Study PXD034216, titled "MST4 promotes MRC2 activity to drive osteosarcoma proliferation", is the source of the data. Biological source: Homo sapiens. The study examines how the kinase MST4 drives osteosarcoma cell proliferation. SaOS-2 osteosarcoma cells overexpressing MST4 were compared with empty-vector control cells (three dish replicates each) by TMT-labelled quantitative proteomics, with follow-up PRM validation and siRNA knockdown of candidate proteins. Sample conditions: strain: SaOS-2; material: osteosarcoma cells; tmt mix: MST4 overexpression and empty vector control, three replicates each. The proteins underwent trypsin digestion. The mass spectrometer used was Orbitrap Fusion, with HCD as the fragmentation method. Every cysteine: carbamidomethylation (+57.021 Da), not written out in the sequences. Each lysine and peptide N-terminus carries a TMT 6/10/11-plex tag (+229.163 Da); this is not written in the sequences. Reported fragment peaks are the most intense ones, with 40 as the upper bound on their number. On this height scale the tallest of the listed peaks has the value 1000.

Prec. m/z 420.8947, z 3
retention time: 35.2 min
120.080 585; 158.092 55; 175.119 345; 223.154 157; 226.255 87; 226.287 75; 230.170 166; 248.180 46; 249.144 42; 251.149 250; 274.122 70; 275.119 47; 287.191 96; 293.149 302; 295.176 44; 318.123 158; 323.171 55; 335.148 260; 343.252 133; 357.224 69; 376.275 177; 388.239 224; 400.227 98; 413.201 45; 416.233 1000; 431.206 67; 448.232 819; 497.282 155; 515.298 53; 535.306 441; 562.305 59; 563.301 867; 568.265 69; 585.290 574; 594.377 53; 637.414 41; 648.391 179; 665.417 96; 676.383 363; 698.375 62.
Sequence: GEFLHLCR
Confidence: 99%
Chemical formula: C53[13C]4H90N15[15N]O14S | Calculated monoisotopic mass: 1259.6648 Da | Intensity explained: 84% | Bond coverage: 7 of 7 | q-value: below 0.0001 | Measured neutral mass: 1259.662 Da
Annotation:
m/z 120.080: imm F
m/z 158.092: y1-NH3
m/z 175.119: y1
m/z 223.154: internal LH-CO
m/z 230.170: cleaved tag
m/z 251.149: internal LH
m/z 274.122: internal LC
m/z 287.191: b1
m/z 293.149: y4(2+)
m/z 318.123: y2-NH3
m/z 335.148: y2
m/z 388.239: a2
m/z 416.233: b2
m/z 431.206: y3-NH3
m/z 448.232: y3
m/z 535.306: a3
m/z 563.301: b3
m/z 568.265: y4-NH3
m/z 585.290: y4
m/z 648.391: a4
m/z 676.383: b4
m/z 698.375: y5